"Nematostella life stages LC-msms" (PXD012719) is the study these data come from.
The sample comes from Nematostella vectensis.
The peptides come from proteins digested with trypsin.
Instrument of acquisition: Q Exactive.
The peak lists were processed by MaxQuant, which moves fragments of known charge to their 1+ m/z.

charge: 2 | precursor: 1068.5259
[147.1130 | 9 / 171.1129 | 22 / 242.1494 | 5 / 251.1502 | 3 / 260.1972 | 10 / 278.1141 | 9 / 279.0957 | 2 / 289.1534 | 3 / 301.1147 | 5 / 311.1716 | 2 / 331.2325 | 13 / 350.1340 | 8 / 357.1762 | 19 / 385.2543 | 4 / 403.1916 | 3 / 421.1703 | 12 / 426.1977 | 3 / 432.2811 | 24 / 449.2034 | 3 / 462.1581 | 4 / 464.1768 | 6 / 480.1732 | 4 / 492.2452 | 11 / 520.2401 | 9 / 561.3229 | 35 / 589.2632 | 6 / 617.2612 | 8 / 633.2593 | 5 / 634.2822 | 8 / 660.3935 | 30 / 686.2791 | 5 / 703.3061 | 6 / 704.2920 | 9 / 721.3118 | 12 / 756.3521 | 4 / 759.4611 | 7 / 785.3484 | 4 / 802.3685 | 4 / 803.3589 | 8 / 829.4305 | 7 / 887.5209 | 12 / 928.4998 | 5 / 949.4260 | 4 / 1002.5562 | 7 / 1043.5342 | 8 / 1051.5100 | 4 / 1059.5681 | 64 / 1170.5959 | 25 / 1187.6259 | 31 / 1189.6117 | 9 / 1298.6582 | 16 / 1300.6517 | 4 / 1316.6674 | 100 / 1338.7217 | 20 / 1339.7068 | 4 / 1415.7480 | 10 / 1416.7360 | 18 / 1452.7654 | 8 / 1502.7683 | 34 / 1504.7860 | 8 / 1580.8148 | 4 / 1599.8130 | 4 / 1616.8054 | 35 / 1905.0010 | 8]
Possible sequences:
1. AVADYNSVEQGDQVVETAIK	firm
Calculated monoisotopic mass: 2135.0382 Da; Matched intensity: 79%; Backbone bonds with an ion: 18 of 19; Organism: Nematostella vectensis
Peak annotations: y1 (147.1130) | b2 (171.1129) | b3 (242.1494) | y2 (260.1972) | int. YN (278.1141) | int. DY (279.0957) | int. QGD (301.1147) | y3 (331.2325) | int. ADY (350.1340) | b4 (357.1762) | y4 (432.2811) | int. VADY (449.2034) | int. ADYN (464.1768) | int. DYNS (480.1732) | a5 (492.2452) | b5 (520.2401) | y5 (561.3229) | b6-NH3 (617.2612) | b6 (634.2822) | y6 (660.3935) | b7-H2O (703.3061) | b7-NH3 (704.2920) | b7 (721.3118) | y7 (759.4611) | b8-H2O (802.3685) | b8-NH3 (803.3589) | y8 (887.5209) | b9 (949.4260) | y9 (1002.5562) | y10 (1059.5681) | y11-NH3 (1170.5959) | y11 (1187.6259) | y12-H2O (1298.6582) | y12 (1316.6674) | y13 (1415.7480) | y14 (1502.7683) | y15 (1616.8054)